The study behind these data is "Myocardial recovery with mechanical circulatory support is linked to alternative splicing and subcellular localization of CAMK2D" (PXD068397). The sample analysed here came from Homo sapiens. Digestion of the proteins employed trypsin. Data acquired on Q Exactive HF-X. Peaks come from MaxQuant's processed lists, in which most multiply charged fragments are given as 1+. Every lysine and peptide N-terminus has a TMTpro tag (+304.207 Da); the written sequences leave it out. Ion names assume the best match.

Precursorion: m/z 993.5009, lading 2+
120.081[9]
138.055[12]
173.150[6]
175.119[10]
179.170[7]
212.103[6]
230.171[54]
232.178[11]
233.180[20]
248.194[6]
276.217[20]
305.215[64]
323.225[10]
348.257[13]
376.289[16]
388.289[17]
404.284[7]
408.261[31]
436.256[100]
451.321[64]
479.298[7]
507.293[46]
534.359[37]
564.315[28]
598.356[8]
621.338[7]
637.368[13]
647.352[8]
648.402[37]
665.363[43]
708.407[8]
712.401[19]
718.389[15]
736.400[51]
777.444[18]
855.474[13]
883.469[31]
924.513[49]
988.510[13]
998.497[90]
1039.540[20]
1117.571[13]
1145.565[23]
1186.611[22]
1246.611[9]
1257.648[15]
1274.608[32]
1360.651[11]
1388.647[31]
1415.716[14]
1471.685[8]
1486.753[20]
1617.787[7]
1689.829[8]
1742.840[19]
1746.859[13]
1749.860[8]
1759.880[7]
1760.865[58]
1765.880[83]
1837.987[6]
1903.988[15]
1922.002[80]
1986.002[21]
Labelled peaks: imm F 120.081 | tag ion 305.215 | a1 408.261 | b1 436.256 | y1 451.321 | a2 479.298 | b2 507.293 | y2-CH4SO 534.359 | b3 564.315 | y2 598.356 | a4 637.368 | b4-H2O 647.352 | y3-CH4SO 648.402 | b4 665.363 | a5 708.407 | y3 712.401 | b5-H2O 718.389 | b5 736.400 | y4-CH4SO 777.444 | a6 855.474 | b6 883.469 | y5-CH4SO 924.513 | y5 988.510 | b7 998.497 | y6-CH4SO 1039.540 | a8 1117.571 | b8 1145.565 | y7-CH4SO 1186.611 | a9 1246.611 | y8-CH4SO 1257.648 | b9 1274.608 | a10 1360.651 | b10 1388.647 | y10-CH4SO 1415.716 | b11-CH4SO 1471.685 | y11-CH4SO 1486.753 | parent 1986.002
Possible identities:
1. MAGTAFDFENM[+15.9949]K, 99%
Monoisotopic mass: 1984.9884 Da
Mass error: -0.6 ppm
Matched intensity: 66%
Protein: Rab GDP dissociation inhibitor alpha (GDI1, P31150)
Residues: 424-435